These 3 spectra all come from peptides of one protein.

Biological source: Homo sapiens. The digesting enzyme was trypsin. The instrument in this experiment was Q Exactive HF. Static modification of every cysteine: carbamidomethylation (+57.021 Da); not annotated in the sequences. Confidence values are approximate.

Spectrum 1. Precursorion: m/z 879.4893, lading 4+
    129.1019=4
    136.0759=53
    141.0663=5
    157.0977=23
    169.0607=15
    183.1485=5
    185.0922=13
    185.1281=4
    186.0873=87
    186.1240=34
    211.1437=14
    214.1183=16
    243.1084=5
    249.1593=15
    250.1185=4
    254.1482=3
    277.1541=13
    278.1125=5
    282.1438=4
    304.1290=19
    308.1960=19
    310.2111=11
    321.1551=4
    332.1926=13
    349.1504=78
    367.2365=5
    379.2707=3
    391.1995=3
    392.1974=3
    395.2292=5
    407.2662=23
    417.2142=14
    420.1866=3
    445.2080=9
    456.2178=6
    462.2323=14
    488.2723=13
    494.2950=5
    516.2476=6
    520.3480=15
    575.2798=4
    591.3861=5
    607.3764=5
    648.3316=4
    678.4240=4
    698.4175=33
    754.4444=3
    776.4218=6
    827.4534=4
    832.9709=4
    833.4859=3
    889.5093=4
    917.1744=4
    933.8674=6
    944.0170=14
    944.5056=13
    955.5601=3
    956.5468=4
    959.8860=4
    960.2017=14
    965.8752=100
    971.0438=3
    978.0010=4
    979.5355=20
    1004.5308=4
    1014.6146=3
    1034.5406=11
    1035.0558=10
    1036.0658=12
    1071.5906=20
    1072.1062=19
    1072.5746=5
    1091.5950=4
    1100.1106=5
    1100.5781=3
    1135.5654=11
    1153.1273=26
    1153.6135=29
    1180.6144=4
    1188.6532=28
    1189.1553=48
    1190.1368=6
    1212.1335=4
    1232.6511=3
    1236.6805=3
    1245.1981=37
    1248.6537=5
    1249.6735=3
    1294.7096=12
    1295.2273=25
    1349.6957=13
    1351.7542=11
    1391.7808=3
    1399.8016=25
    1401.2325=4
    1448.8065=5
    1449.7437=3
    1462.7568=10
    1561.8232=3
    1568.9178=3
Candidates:
1. ANYLASPPLVIAYAIAGTIRIDFEKEPLGVNAK: confident
Fragment assignments: y1-18 129.1019, immonium Y 136.0759, int(GV) 157.0977, b2-17 169.0607, int(PL-28) 183.1485, int(SP) 185.0922, int(LA) 185.1281, b2 186.0873, int(VN-28) 186.1240, int(PL) 211.1437, int(VN) 214.1183, int(YL-28) 249.1593, int(NY-28) 250.1185, int(YL) 277.1541, int(NY) 278.1125, int(SPP) 282.1438, int(PPL) 308.1960, int(PLV) 310.2111, a3 321.1551, y3 332.1926, b3 349.1504, int(NYL) 391.1995, int(SPPL) 395.2292, int(PPLV) 407.2662, b4-17 445.2080, b4 462.2323, b5-17 516.2476, int(PPLVI) 520.3480, int(PPLVIA) 591.3861, y7 698.4175, y8 827.4534, y17(2+) 944.0170, y9 955.5601, y27(3+) 965.8752, y18-17(2+) 971.0438, y18(2+) 979.5355, y19(2+) 1036.0658, y20(2+) 1071.5906, y21(2+) 1153.1273, y22(2+) 1188.6532, y22(2+) M+1 1189.1553, y23-17(2+) 1236.6805, y23(2+) 1245.1981, y24(2+) 1294.7096, y26(2+) 1399.8016, b27-18(2+) 1448.8065

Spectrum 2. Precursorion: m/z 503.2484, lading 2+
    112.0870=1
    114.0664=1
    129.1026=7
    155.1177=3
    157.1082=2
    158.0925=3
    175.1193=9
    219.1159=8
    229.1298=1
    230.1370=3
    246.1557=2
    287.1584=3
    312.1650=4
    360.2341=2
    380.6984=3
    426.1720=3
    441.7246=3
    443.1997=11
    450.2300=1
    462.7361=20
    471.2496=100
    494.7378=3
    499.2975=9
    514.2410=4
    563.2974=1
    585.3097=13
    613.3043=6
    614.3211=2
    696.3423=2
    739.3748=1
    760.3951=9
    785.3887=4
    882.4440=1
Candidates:
1. RGNDAVM[Oxidation]AR: confident
Fragment assignments: immonium R-17 112.0870, y1-18 157.1082, y1-17 158.0925, y1 175.1193, y2-17 229.1298, y2 246.1557, b4-17 426.1720, b4 443.1997, prec-64(2+) 471.2496, prec-17(2+) 494.7378, y5-64 499.2975, b5 514.2410, y5 563.2974, a6 585.3097, b6 613.3043, b7-64 696.3423, y8-64 785.3887

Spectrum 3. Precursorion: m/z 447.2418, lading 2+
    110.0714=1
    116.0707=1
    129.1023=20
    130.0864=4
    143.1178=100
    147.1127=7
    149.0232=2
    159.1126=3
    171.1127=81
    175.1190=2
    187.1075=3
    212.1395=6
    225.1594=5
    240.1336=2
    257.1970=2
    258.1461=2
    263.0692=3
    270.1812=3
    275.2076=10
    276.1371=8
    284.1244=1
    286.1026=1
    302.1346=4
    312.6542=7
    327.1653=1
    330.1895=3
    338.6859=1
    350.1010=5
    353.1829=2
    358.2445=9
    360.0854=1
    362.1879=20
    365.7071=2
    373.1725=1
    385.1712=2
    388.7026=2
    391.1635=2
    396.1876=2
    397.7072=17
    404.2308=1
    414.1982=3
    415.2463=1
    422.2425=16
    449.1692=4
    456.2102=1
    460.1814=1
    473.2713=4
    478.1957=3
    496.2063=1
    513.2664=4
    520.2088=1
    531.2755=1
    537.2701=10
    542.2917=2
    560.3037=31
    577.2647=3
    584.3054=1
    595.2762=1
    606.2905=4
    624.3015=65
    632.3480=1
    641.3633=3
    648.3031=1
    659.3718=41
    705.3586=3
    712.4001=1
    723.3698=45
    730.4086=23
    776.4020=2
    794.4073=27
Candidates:
1. VAVSDM[Oxidation]KK: confident
Fragment assignments: y1-18 129.1023, y1-17 130.0864, a2 143.1178, y1 147.1127, int(VS-28) 159.1126, b2 171.1127, int(VS) 187.1075, int(AVS-18) 240.1336, y2-18 257.1970, int(AVS) 258.1461, int(DM[Oxidation]) 263.0692, b3 270.1812, y2 275.2076, int(M[Oxidation]K) 276.1371, int(VSD-18) 284.1244, int(VSD) 302.1346, y5(2+) 312.6542, y6-64(2+) 330.1895, int(SDM[Oxidation]) 350.1010, y6-18(2+) 353.1829, y3-64 358.2445, y6(2+) 362.1879, y7-64(2+) 365.7071, int(AVSD) 373.1725, y7-18(2+) 388.7026, int(DM[Oxidation]K) 391.1635, y7(2+) 397.7072, y3-18 404.2308, y3 422.2425, int(VSDM[Oxidation]) 449.1692, y4-64 473.2713, int(SDM[Oxidation]K) 478.1957, y4 537.2701, y5-64 560.3037, y5-18 606.2905, y5 624.3015, y6-64 659.3718, y6-18 705.3586, y6 723.3698, y7-64 730.4086, y7-18 776.4020, y7 794.4073

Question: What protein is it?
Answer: Cytoplasmic aconitate hydratase (ACO1, P21399).

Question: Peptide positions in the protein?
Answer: VAVSDMKK (380-387), ANYLASPPLVIAYAIAGTIRIDFEKEPLGVNAK (548-580), RGNDAVMAR (713-721).

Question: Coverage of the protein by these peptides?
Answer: 50/889 residues (6%).